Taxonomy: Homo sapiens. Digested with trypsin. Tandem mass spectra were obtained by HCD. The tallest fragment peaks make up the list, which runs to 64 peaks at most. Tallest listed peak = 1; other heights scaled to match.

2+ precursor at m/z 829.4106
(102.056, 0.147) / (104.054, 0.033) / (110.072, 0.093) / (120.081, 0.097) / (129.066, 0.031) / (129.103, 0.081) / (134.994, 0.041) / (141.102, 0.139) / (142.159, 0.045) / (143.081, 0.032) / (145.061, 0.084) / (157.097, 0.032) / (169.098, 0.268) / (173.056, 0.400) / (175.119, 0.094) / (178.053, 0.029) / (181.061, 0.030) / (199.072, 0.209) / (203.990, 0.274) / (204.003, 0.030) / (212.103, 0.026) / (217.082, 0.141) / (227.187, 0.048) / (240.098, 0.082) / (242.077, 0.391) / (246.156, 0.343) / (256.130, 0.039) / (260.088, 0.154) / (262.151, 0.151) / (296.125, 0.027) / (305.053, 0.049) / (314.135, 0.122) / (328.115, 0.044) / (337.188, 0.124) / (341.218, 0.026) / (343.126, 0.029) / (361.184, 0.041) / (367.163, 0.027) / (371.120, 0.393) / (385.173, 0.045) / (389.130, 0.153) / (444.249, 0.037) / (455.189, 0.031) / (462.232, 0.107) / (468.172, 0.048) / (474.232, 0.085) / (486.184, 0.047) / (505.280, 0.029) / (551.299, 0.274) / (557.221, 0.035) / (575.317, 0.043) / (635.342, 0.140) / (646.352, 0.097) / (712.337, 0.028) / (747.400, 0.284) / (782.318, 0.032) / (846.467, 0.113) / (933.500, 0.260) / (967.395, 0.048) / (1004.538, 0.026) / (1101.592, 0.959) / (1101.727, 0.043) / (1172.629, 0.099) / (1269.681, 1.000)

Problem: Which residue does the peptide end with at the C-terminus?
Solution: Residue: arginine (R).

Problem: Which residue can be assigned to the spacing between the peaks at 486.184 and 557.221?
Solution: The observed gap, 71.037, agrees with the residue mass of alanine (A), 71.037.

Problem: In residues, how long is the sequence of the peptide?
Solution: Peptide length = 16 residues.

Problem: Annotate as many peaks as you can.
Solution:
mz,ion
175.119,y1
246.156,y2
361.184,y3
462.232,y4
575.317,y5
646.352,y6
747.400,y7
846.467,y8
933.500,y9
1004.538,y10
1101.592,y11
551.299,y11^2
1172.629,y12
1269.681,y13
635.342,y13^2
173.056,b1
260.088,b2
389.130,b3
486.184,b4
557.221,b5
242.077,b2-H2O
371.120,b3-H2O
468.172,b4-H2O
145.061,a1
141.102,internal PA-CO
169.098,internal PA
199.072,internal SE-H2O
217.082,internal SE
256.130,internal PAS
296.125,internal SEP-H2O
314.135,internal SEP
337.188,internal PAPA
385.173,internal SEPA
102.056,imm E

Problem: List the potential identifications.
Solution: [Carbamyl]-ESEPAPASVTALTDAR - secure

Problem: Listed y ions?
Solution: y1, y2, y3, y4, y5, y6, y7, y8, y9, y10, y11, y12 and y13.

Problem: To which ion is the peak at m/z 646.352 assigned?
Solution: Identity of m/z 646.352: y6 - the last 6 residues (ALTDAR), charge 1+.

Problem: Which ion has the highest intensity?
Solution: At m/z 1269.681: y13, corresponding to the last 13 residues (PAPASVTALTDAR), charge 1+.

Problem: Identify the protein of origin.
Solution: Heat shock factor protein 1 (HSF1, Q00613), residues 337 to 352.